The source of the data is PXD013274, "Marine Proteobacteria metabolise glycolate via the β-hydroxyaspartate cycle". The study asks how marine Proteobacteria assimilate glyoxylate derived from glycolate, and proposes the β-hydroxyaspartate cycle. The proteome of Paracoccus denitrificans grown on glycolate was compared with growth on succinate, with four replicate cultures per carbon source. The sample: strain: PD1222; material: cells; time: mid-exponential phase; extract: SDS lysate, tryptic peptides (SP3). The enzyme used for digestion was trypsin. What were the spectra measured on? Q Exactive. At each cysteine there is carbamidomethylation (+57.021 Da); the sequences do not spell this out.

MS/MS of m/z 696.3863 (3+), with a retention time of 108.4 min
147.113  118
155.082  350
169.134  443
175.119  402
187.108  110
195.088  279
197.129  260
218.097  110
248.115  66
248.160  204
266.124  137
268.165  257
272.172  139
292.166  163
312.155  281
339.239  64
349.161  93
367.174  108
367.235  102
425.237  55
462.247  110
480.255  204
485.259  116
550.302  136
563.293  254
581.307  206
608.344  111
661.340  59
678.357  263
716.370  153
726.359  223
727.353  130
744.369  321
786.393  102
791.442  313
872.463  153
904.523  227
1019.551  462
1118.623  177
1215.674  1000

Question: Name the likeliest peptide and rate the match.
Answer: HGATITYKPVDLLQLFDR (probable, 90%)

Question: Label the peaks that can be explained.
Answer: 169.13 (int(PV-CO)), 175.12 (y1), 195.09 (b2), 197.13 (int(PV)), 248.12 (b3-H2O), 266.12 (b3), 292.17 (int(YK)), 312.16 (int(PVD)), 349.16 (b4-H2O), 367.17 (b4), 425.24 (int(PVDL)), 462.25 (b5-H2O), 480.26 (b5), 485.26 (b9^2), 550.30 (y4), 563.29 (b6-H2O), 581.31 (b6), 608.34 (y10^2), 678.36 (y5), 716.37 (a7), 726.36 (b7-H2O), 744.37 (b7), 791.44 (y6), 872.46 (b8), 904.52 (y7), 1019.55 (y8), 1118.62 (y9), 1215.67 (y10)